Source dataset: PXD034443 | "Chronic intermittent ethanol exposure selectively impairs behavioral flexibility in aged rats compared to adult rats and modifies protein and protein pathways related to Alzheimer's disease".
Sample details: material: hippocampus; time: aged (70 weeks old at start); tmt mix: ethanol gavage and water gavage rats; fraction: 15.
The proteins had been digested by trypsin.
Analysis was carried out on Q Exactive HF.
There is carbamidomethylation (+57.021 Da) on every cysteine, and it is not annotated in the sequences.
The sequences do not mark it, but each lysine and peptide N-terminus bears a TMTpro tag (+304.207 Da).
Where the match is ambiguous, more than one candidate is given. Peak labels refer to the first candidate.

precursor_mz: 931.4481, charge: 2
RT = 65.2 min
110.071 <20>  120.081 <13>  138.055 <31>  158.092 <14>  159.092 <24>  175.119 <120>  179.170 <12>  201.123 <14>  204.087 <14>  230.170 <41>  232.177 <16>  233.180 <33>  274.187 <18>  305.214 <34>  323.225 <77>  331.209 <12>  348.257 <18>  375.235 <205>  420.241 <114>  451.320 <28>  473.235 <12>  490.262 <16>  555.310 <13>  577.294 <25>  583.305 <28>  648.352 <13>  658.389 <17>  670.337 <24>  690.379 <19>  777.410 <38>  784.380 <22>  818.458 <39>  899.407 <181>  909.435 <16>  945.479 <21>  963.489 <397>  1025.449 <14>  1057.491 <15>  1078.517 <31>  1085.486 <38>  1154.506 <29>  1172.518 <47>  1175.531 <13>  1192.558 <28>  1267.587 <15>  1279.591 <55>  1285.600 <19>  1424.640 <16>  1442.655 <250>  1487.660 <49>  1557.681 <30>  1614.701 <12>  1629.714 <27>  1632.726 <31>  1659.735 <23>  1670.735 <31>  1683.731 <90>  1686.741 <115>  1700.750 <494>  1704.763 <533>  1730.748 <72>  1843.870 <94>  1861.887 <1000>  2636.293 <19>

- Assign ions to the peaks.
  y1 at 175.119; y2 at 274.187; y3 at 375.235; y4 at 490.262; y5 at 577.294; y6 at 690.379; y7 at 777.410; y8 at 963.489; y9 at 1078.517; y10 at 1192.558; y11 at 1279.591; y12 at 1442.655; b1 at 420.241; b2 at 583.305; b3 at 670.337; b4 at 784.380; b5 at 899.407; b6 at 1085.486; b7 at 1172.518; b8 at 1285.600; b10 at 1487.660; y1-NH3 at 158.092; y4-NH3 at 473.235; y8-H2O at 945.479; y10-NH3 at 1175.531; y12-H2O at 1424.640; b7-H2O at 1154.506; b8-H2O at 1267.587; a2 at 555.310; a6 at 1057.491; p at 1861.887; imm W at 159.092; intact tag at 305.214

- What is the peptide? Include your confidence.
  DYSNDWSLSDTVR
Confidence in the match: 99%

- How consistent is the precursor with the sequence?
  With a calculated m/z of 931.4480, the error comes to +0.1 ppm.

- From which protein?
  Spermatogenesis-defective protein 39 homolog (Vipas39, Q5PQN6), residues 148 to 160 (not unique: other genes encoding it, 1).